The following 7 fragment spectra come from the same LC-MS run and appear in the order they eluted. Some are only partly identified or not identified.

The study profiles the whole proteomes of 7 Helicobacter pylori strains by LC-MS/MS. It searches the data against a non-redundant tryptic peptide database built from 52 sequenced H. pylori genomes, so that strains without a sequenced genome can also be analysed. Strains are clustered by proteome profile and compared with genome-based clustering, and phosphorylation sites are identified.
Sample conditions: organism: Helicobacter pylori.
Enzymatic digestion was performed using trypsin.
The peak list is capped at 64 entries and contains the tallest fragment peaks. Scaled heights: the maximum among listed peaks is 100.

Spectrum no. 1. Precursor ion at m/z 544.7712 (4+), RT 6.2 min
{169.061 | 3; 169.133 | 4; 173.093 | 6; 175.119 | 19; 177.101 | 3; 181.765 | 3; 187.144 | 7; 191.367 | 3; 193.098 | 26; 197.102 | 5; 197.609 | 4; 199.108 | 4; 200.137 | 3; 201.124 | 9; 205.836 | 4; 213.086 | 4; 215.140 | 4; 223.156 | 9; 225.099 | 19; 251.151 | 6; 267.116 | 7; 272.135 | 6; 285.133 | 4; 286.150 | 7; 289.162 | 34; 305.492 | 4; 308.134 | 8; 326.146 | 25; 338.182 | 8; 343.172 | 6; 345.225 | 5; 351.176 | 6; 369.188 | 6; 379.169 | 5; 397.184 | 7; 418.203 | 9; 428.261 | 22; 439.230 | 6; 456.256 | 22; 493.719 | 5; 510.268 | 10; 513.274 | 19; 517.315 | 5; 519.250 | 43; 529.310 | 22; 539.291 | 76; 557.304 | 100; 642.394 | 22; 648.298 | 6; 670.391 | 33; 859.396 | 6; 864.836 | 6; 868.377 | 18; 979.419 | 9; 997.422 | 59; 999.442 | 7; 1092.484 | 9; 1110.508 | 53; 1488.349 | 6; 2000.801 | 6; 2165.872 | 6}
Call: no peptide assigned

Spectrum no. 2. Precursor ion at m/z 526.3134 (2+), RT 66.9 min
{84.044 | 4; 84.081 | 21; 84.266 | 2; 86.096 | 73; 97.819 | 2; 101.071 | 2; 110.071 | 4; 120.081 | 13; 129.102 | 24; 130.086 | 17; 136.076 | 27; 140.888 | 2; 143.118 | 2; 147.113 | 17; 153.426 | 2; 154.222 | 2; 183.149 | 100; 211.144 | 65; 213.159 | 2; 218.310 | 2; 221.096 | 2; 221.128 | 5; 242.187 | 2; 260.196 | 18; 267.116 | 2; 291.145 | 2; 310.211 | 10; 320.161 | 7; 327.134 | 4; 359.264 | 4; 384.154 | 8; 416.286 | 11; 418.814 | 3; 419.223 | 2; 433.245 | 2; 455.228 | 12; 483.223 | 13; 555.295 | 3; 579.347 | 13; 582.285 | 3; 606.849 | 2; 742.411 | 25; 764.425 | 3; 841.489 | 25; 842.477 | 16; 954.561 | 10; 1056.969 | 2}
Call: PLVYYGVLK (prob. 99%)
Modifications: none
Precursor error: +0.8 ppm
Protein's organism: Helicobacter pylori
Explained peaks:
{84.044 | 4 [?]; 84.081 | 21 [imm K-17]; 84.266 | 2 [?]; 86.096 | 73 [imm L/I]; 97.819 | 2 [?]; 101.071 | 2 [?]; 110.071 | 4 [?]; 120.081 | 13 [?]; 129.102 | 24 [y1-18]; 130.086 | 17 [y1-17]; 136.076 | 27 [imm Y]; 140.888 | 2 [?]; 143.118 | 2 [?]; 147.113 | 17 [y1]; 153.426 | 2 [?]; 154.222 | 2 [?]; 183.149 | 100 [a2]; 211.144 | 65 [b2]; 213.159 | 2 [int LV]; 218.310 | 2 [?]; 221.096 | 2 [?]; 221.128 | 5 [?]; 242.187 | 2 [y2-18]; 260.196 | 18 [y2]; 267.116 | 2 [?]; 291.145 | 2 [?]; 310.211 | 10 [b3]; 320.161 | 7 [int YGV]; 327.134 | 4 [int YY]; 359.264 | 4 [y3]; 384.154 | 8 [int YYG]; 416.286 | 11 [y4]; 418.814 | 3 [?]; 419.223 | 2 [?]; 433.245 | 2 [int YGVL]; 455.228 | 12 [?]; 483.223 | 13 [int VYYG]; 555.295 | 3 [?]; 579.347 | 13 [y5]; 582.285 | 3 [?]; 606.849 | 2 [?]; 742.411 | 25 [y6]; 764.425 | 3 [?]; 841.489 | 25 [y7]; 842.477 | 16 [?]; 954.561 | 10 [y8]; 1056.969 | 2 [?]}

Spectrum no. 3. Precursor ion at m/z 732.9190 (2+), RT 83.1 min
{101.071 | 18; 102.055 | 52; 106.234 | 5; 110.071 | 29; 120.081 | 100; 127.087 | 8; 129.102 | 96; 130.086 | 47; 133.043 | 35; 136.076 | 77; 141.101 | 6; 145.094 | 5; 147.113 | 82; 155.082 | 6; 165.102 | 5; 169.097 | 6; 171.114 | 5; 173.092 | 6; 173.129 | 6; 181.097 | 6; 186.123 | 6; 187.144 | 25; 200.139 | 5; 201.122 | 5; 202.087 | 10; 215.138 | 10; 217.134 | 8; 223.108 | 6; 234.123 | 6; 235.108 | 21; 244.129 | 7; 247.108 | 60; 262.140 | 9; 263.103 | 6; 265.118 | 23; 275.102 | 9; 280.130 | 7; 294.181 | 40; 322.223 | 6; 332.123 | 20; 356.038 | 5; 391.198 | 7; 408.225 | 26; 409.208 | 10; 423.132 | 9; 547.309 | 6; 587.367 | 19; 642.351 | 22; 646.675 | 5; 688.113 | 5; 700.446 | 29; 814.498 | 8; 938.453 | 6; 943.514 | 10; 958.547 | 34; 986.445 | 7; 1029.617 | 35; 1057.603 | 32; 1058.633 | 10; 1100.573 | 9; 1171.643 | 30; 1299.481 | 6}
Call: [+57.0215]-RIFLINSGVNFK (prob. 45%)
Explained peaks:
{101.071 | 18 [?]; 102.055 | 52 [?]; 106.234 | 5 [?]; 110.071 | 29 [?]; 120.081 | 100 [imm F]; 127.087 | 8 [?]; 129.102 | 96 [y1-18]; 130.086 | 47 [y1-17]; 133.043 | 35 [?]; 136.076 | 77 [?]; 141.101 | 6 [?]; 145.094 | 5 [?]; 147.113 | 82 [y1]; 155.082 | 6 [?]; 165.102 | 5 [?]; 169.097 | 6 [?]; 171.114 | 5 [?]; 173.092 | 6 [?]; 173.129 | 6 [?]; 181.097 | 6 [?]; 186.123 | 6 [?]; 187.144 | 25 [?]; 200.139 | 5 [?]; 201.122 | 5 [?]; 202.087 | 10 [?]; 215.138 | 10 [?]; 217.134 | 8 [?]; 223.108 | 6 [?]; 234.123 | 6 [?]; 235.108 | 21 [?]; 244.129 | 7 [int SGV]; 247.108 | 60 [?]; 262.140 | 9 [?]; 263.103 | 6 [?]; 265.118 | 23 [?]; 275.102 | 9 [?]; 280.130 | 7 [?]; 294.181 | 40 [y2]; 322.223 | 6 [?]; 332.123 | 20 [?]; 356.038 | 5 [?]; 391.198 | 7 [y3-17]; 408.225 | 26 [y3]; 409.208 | 10 [?]; 423.132 | 9 [?]; 547.309 | 6 [?]; 587.367 | 19 [b4]; 642.351 | 22 [?]; 646.675 | 5 [?]; 688.113 | 5 [?]; 700.446 | 29 [b5]; 814.498 | 8 [b6]; 938.453 | 6 [?]; 943.514 | 10 [?]; 958.547 | 34 [b8]; 986.445 | 7 [?]; 1029.617 | 35 [?]; 1057.603 | 32 [?]; 1058.633 | 10 [?]; 1100.573 | 9 [?]; 1171.643 | 30 [?]; 1299.481 | 6 [?]}

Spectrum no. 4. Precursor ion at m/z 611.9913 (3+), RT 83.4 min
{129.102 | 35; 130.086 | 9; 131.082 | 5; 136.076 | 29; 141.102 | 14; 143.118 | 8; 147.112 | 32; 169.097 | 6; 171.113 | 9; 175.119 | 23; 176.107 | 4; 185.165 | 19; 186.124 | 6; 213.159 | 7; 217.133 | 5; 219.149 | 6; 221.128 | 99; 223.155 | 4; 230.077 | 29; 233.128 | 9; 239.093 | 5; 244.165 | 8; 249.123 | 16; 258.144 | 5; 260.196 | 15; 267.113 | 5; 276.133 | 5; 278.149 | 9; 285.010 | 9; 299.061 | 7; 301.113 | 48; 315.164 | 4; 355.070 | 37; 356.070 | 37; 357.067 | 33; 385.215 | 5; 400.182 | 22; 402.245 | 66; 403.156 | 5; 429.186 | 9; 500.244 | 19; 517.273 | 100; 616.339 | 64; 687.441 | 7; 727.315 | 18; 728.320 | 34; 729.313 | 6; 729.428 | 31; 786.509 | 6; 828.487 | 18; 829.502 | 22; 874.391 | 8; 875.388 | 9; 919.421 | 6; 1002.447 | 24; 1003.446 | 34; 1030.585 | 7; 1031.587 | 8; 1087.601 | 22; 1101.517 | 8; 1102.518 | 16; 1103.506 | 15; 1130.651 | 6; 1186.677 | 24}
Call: TFNDAVVGDEVK[+57.0215]IELK (prob. 25%) or TFNDAVVGDEVK[+57.0215]IEIK (prob. 25%) or TFNDAVVGDEVKIE[+57.0215]LK (prob. 20%)
Explained peaks, taking the likeliest candidate:
{129.102 | 35 [y1-18]; 130.086 | 9 [y1-17]; 131.082 | 5 [?]; 136.076 | 29 [?]; 141.102 | 14 [?]; 143.118 | 8 [?]; 147.112 | 32 [y1]; 169.097 | 6 [?]; 171.113 | 9 [?]; 175.119 | 23 [?]; 176.107 | 4 [?]; 185.165 | 19 [?]; 186.124 | 6 [?]; 213.159 | 7 [?]; 217.133 | 5 [?]; 219.149 | 6 [?]; 221.128 | 99 [a2]; 223.155 | 4 [?]; 230.077 | 29 [?]; 233.128 | 9 [?]; 239.093 | 5 [?]; 244.165 | 8 [?]; 249.123 | 16 [b2]; 258.144 | 5 [?]; 260.196 | 15 [y2]; 267.113 | 5 [?]; 276.133 | 5 [?]; 278.149 | 9 [?]; 285.010 | 9 [?]; 299.061 | 7 [?]; 301.113 | 48 [?]; 315.164 | 4 [?]; 355.070 | 37 [?]; 356.070 | 37 [?]; 357.067 | 33 [?]; 385.215 | 5 [?]; 400.182 | 22 [?]; 402.245 | 66 [?]; 403.156 | 5 [?]; 429.186 | 9 [?]; 500.244 | 19 [?]; 517.273 | 100 [?]; 616.339 | 64 [?]; 687.441 | 7 [y5]; 727.315 | 18 [?]; 728.320 | 34 [?]; 729.313 | 6 [?]; 729.428 | 31 [?]; 786.509 | 6 [y6]; 828.487 | 18 [?]; 829.502 | 22 [?]; 874.391 | 8 [?]; 875.388 | 9 [?]; 919.421 | 6 [b9]; 1002.447 | 24 [?]; 1003.446 | 34 [?]; 1030.585 | 7 [y8]; 1031.587 | 8 [y8 13C]; 1087.601 | 22 [y9]; 1101.517 | 8 [?]; 1102.518 | 16 [?]; 1103.506 | 15 [?]; 1130.651 | 6 [?]; 1186.677 | 24 [y10]}

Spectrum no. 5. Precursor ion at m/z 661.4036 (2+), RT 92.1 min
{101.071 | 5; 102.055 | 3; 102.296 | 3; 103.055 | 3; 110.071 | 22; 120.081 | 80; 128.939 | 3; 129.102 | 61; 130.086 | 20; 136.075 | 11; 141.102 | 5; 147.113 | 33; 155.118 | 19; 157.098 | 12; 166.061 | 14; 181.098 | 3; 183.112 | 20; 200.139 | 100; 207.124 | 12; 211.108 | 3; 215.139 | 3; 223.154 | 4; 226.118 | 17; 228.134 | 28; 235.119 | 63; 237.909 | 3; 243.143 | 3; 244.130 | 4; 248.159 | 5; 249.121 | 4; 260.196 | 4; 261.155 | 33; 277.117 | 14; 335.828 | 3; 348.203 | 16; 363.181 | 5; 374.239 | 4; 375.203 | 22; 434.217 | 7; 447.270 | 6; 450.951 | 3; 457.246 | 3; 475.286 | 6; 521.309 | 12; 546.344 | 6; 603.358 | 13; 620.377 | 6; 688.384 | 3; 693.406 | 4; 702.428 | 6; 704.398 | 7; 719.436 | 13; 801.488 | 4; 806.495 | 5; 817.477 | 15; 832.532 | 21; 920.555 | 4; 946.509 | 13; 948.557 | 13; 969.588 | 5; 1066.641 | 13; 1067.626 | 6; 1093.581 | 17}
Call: VGVPHIVVFLNK (prob. 99%)
Modifications: none
Precursor error: +0.6 ppm
Protein's organism: Helicobacter pylori
Explained peaks:
{101.071 | 5 [?]; 102.055 | 3 [?]; 102.296 | 3 [?]; 103.055 | 3 [?]; 110.071 | 22 [imm H]; 120.081 | 80 [imm F]; 128.939 | 3 [?]; 129.102 | 61 [a2]; 130.086 | 20 [y1-17]; 136.075 | 11 [?]; 141.102 | 5 [?]; 147.113 | 33 [y1]; 155.118 | 19 [?]; 157.098 | 12 [b2]; 166.061 | 14 [?]; 181.098 | 3 [?]; 183.112 | 20 [?]; 200.139 | 100 [int LN-28]; 207.124 | 12 [int PH-28]; 211.108 | 3 [?]; 215.139 | 3 [?]; 223.154 | 4 [?]; 226.118 | 17 [?]; 228.134 | 28 [int LN]; 235.119 | 63 [int PH]; 237.909 | 3 [?]; 243.143 | 3 [y2-18]; 244.130 | 4 [y2-17]; 248.159 | 5 [?]; 249.121 | 4 [?]; 260.196 | 4 [?]; 261.155 | 33 [y2]; 277.117 | 14 [?]; 335.828 | 3 [?]; 348.203 | 16 [int PHI]; 363.181 | 5 [?]; 374.239 | 4 [y3]; 375.203 | 22 [int FLN]; 434.217 | 7 [?]; 447.270 | 6 [int VPHI]; 450.951 | 3 [?]; 457.246 | 3 [?]; 475.286 | 6 [?]; 521.309 | 12 [y4]; 546.344 | 6 [?]; 603.358 | 13 [b6]; 620.377 | 6 [y5]; 688.384 | 3 [?]; 693.406 | 4 [int PHIVVF]; 702.428 | 6 [b7]; 704.398 | 7 [?]; 719.436 | 13 [y6]; 801.488 | 4 [b8]; 806.495 | 5 [?]; 817.477 | 15 [?]; 832.532 | 21 [y7]; 920.555 | 4 [?]; 946.509 | 13 [?]; 948.557 | 13 [b9]; 969.588 | 5 [y8]; 1066.641 | 13 [y9]; 1067.626 | 6 [?]; 1093.581 | 17 [?]}

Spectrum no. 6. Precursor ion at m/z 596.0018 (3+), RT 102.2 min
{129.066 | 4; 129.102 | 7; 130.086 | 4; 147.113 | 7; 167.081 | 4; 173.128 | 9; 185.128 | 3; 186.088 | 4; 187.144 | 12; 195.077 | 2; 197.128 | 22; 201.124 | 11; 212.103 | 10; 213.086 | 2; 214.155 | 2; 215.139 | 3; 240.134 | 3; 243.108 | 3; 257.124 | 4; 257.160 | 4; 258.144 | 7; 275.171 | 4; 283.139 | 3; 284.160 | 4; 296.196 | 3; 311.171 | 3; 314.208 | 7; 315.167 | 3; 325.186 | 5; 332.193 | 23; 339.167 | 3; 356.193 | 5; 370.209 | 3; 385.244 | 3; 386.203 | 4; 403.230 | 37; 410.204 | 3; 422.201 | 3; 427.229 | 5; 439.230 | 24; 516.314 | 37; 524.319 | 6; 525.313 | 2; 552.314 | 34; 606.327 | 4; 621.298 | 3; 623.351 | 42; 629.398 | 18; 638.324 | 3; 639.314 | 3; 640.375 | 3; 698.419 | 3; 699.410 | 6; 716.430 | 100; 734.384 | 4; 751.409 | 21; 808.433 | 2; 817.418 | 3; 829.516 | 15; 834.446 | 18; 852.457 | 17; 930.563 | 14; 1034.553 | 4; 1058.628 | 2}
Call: none found

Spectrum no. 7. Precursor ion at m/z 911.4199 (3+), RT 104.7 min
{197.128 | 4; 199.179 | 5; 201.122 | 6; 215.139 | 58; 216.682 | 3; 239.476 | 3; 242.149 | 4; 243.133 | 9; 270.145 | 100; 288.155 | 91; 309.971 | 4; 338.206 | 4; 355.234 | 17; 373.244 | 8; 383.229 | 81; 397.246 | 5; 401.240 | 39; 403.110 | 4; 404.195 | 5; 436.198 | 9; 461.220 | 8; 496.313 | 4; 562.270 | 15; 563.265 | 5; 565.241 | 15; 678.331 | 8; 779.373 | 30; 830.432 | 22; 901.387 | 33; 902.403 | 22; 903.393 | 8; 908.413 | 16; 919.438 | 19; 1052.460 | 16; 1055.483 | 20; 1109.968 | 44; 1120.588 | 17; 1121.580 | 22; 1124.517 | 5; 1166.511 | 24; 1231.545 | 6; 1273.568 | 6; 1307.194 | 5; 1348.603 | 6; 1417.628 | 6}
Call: SVTLIN[+0.9840]NENNERYEFETIEC[+57.0215]TR (prob. 90%)
Modifications: deamidation on N6 and carbamidomethylation on C20
Precursor error: -0.6 ppm
Explained peaks:
{197.128 | 4 [int TL-18]; 199.179 | 5 [?]; 201.122 | 6 [int VT]; 215.139 | 58 [int TL]; 216.682 | 3 [?]; 239.476 | 3 [?]; 242.149 | 4 [?]; 243.133 | 9 [int IE]; 270.145 | 100 [b3-18]; 288.155 | 91 [b3]; 309.971 | 4 [?]; 338.206 | 4 [?]; 355.234 | 17 [?]; 373.244 | 8 [a4]; 383.229 | 81 [b4-18]; 397.246 | 5 [?]; 401.240 | 39 [b4]; 403.110 | 4 [?]; 404.195 | 5 [?]; 436.198 | 9 [y3]; 461.220 | 8 [?]; 496.313 | 4 [b5-18]; 562.270 | 15 [?]; 563.265 | 5 [?]; 565.241 | 15 [y4]; 678.331 | 8 [y5]; 779.373 | 30 [y6]; 830.432 | 22 [?]; 901.387 | 33 [?]; 902.403 | 22 [?]; 903.393 | 8 [?]; 908.413 | 16 [y7]; 919.438 | 19 [?]; 1052.460 | 16 [y16^2]; 1055.483 | 20 [y8]; 1109.968 | 44 [y17^2]; 1120.588 | 17 [?]; 1121.580 | 22 [?]; 1124.517 | 5 [?]; 1166.511 | 24 [y18^2]; 1231.545 | 6 [?]; 1273.568 | 6 [y20^2]; 1307.194 | 5 [?]; 1348.603 | 6 [?]; 1417.628 | 6 [?]}